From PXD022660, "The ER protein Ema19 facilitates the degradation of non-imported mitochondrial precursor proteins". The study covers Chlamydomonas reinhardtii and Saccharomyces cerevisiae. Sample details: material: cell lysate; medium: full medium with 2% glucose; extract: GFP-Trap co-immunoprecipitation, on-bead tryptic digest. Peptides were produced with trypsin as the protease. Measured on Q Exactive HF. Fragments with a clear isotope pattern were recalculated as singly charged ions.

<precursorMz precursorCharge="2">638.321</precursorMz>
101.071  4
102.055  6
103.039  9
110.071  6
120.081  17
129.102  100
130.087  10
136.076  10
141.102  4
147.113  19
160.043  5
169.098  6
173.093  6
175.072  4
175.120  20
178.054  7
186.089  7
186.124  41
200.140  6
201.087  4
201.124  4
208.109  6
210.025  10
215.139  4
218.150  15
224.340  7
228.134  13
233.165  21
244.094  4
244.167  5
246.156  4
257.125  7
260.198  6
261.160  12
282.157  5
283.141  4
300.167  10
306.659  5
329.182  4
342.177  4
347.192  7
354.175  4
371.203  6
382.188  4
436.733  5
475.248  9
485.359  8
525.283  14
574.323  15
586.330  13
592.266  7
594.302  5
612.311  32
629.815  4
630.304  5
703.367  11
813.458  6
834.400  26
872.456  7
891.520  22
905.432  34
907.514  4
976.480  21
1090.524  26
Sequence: GKNAAMEVQEAK
Match confidence: near certain, 99%
Could also be: -
Modifications: none
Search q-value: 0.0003
Protein match: Protein SDA1 (SDA1, P53313)
Residues: 503-514
Species: Saccharomyces cerevisiae
Measured neutral mass: 1274.627 Da
Assigned peaks:
mz,ion
101.07,immonium Q
102.06,immonium E
129.10,y1-H2O
130.09,y1-NH3
147.11,y1
169.10,b2-NH3
186.12,b2
200.14,y2-H2O
201.12,y2-NH3
218.15,y2
257.13,internal NAA
282.16,b3-H2O
283.14,b3-NH3
300.17,b3
329.18,y3-H2O
347.19,y3
354.18,b4-NH3
371.20,b4
475.25,y4
574.32,y5
629.82,p-NH3^2+
703.37,y6
834.40,y7
905.43,y8
976.48,y9
1090.52,y10